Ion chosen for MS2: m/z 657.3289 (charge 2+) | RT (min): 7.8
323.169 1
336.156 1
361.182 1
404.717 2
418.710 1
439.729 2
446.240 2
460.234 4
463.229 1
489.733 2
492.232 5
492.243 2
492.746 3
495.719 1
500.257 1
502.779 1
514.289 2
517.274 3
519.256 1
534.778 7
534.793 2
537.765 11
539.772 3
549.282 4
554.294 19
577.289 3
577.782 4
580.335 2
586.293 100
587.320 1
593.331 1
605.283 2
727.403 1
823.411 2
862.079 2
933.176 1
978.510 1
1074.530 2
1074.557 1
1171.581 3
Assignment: AAPPQEQKQM(+15.99)LG
Chance of being right: 90%
Mods: oxidation on M10 | Chemical formula: C55H92N16O19S | Calculated mass: 1312.6445 Da | Precursor mass error: -1.0 ppm | Matched intensity: 69% | Bonds covered: 3 of 11 | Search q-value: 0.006 | Protein match: Polyadenylate-binding protein (Pabpc4, Q6PHQ9) | Organism: Mus musculus | Residues the ladder does not order: P4-Q9, M10-G12
Annotated peaks: 323.169: int PPQ; 336.156: y3; 537.765: y9(2+); 554.294: y10-64(2+); 577.289: y10-18(2+); 577.782: y10-17(2+); 586.293: y10(2+); 978.510: b9; 1074.530: y9; 1171.581: y10

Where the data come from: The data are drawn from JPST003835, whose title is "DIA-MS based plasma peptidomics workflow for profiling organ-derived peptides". Sample: Mus musculus. Experimental condition: material: pancreas; extract: endogenous peptide extract. The peptides were not produced by a protease digestion step. These spectra were measured on timsTOF HT.